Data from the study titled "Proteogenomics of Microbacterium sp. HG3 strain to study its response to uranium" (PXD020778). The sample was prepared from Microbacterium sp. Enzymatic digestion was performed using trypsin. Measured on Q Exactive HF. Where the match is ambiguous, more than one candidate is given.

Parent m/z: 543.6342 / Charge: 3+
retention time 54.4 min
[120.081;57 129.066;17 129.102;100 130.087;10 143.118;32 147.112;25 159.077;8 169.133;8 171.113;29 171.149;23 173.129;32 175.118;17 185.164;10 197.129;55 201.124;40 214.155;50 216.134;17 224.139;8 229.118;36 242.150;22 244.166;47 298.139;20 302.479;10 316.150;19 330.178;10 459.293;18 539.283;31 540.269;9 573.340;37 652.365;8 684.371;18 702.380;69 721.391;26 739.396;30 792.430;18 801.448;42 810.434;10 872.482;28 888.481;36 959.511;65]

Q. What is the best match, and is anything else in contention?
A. QLLDSLSAVENSKPK [99%]

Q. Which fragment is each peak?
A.
129.102	y(1)-H2O
130.087	y(1)-NH3
143.118	internal-AV-CO
147.112	y(1)
159.077	internal-SA
171.113	internal-AV
173.129	internal-SL-CO
201.124	internal-SL
214.155	a(2)
216.134	internal-SK
224.139	b(2)-H2O
229.118	internal-LD
242.150	b(2)
244.166	y(2)
298.139	internal-LDS-H2O
316.150	internal-LDS
330.178	internal-NSK
459.293	y(4)
539.283	b(5)-H2O
540.269	b(5)-NH3
573.340	y(5)
652.365	b(6)-H2O
684.371	y(6)-H2O
702.380	y(6)
739.396	b(7)-H2O
801.448	y(7)
810.434	b(8)-H2O
872.482	y(8)
959.511	y(9)

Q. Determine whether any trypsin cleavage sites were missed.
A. Missed sites: 0.

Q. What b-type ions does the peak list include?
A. b2.

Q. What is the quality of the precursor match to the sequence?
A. Theoretical m/z = 543.6333, thus error = +1.6 ppm.

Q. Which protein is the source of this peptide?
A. DUF58 domain-containing protein (F6W70_12115, A0AAD3ZY18, Microbacterium maritypicum), residues 319 to 333 (not unique: other genes encoding it, 1).